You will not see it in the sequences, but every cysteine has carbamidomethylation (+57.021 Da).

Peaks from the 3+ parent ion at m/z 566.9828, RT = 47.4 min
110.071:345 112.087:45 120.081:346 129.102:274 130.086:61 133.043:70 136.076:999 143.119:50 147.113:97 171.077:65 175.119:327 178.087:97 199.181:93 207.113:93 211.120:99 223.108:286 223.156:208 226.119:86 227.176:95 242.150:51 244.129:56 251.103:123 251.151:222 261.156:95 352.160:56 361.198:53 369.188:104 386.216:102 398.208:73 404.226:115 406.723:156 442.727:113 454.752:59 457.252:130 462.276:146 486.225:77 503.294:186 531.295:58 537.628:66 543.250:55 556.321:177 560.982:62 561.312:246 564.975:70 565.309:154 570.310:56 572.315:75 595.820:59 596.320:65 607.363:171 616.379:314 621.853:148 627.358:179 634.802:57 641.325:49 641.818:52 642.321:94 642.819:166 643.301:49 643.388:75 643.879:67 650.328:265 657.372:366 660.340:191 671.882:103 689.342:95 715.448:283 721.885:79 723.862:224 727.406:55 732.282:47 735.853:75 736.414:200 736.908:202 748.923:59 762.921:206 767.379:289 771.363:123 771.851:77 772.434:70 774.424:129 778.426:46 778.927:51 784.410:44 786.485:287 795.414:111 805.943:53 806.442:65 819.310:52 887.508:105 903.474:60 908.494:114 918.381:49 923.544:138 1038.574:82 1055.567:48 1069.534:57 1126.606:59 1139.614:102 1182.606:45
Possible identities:
#1 AREEGIRLFAVAPNR (prob. 99%)
Modified residues: none; Chemical formula: C74H123N25O21; Error: -3.5 ppm; Bond coverage: 11 of 14; Species: Mus musculus; Neutral mass: 1697.927 Da; Order not shown by the fragments: A1-R2, I6-R7, P13-N14
Identified fragments:
175.119: y1+
386.216: y3+
457.252: y4+
556.321: y5+
627.358: y6+
774.424: y7+
887.508: y8+
607.363: y11++
671.882: y12++
736.414: y13++
486.225: b4+
543.250: b5+
406.723: b7++
572.315: b10++
621.853: b11++
657.372: b12++
762.921: b14++
369.188: y3-NH3+
727.406: y13-H2O++
805.943: y14-NH3++
211.120: b2-NH3+
795.414: b7-NH3+
398.208: b7-NH3++
908.494: b8-NH3+
454.752: b8-NH3++
1055.567: b9-NH3+
1126.606: b10-NH3+
560.982: precursor-H2O+++
561.312: precursor-NH3+++
242.150: internal AVA
112.087: imm. R-NH3
120.081: imm. F
806.442: y14-NH3++ isotope
Likely co-fragmented peptide: YSFCTDHAVLVQTR (3+), giving b2+ 251.103, y3+ 404.226, y4+ 503.294, y5+ 616.379, y6+ 715.448, y7+ 786.485, y8+ 923.544, y9+ 1038.574, y10+ 1139.614

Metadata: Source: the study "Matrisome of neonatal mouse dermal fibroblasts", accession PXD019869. Sample source (organism): Mus musculus. Sample conditions: material: extracellular matrix deposited by neonatal dermal fibroblasts; genotype: wild type; extract: decellularized matrix, urea solubilized, deglycosylated, Lys-C/trypsin digest. The proteins were cleaved with trypsin. The mass spectrometer used for acquisition was LTQ Orbitrap Velos.